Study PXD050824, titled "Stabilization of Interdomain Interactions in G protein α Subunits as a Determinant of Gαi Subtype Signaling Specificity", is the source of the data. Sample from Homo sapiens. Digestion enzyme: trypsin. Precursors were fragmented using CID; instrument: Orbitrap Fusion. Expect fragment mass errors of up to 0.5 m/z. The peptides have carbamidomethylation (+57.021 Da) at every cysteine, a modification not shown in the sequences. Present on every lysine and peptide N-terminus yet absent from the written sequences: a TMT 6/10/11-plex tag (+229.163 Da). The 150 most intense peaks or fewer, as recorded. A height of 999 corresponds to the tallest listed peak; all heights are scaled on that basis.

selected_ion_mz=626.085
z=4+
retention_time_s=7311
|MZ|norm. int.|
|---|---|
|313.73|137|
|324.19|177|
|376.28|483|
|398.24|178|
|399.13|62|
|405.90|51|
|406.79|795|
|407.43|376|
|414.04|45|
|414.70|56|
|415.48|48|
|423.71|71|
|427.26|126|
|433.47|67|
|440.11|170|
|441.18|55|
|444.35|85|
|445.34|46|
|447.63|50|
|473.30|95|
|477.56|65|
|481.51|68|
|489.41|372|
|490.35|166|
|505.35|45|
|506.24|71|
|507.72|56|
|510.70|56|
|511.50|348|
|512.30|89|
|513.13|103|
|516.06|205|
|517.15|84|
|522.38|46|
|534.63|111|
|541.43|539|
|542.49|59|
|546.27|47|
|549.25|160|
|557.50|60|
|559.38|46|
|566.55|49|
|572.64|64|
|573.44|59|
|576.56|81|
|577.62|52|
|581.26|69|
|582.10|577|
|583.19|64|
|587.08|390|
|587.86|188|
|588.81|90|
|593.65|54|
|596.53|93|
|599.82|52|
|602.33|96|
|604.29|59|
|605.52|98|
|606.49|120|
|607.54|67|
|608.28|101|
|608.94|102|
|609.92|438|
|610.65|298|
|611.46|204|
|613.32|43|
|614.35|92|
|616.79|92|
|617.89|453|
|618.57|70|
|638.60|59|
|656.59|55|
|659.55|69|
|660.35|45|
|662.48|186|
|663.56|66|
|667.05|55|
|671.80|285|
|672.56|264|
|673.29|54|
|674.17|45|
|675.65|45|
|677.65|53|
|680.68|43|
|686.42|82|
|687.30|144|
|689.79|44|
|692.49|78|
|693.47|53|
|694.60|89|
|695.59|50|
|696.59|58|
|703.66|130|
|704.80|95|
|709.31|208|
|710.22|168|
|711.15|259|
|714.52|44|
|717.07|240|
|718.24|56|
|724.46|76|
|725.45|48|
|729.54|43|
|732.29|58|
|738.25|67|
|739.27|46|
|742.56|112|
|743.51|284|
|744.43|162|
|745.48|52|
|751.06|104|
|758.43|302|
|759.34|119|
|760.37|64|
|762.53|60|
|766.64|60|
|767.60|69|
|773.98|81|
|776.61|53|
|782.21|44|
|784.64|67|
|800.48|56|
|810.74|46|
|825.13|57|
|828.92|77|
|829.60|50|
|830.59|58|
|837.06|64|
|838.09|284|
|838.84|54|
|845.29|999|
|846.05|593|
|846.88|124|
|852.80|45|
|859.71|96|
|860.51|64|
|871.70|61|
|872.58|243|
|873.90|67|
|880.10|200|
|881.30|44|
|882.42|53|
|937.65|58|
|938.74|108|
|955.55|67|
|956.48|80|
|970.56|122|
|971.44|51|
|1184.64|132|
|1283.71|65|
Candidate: VDINAP[+15.9949]DVDVHGPDWHLK
Confidence: 45%
Neutral mass: 2500.311 Da
Peak labels:
376.28  y1
406.79  y4^2
440.11  y9^3
444.35  b2
489.41  y2
490.35  y2+i
511.50  y11^3
541.43  y7^2
557.50  b3
609.92  y8^2
711.15  b11^2
717.07  y10^2
742.56  b5
845.29  b14^2
938.74  b15^2
970.56  b7
971.44  b7+i
1184.64  b9
1283.71  b10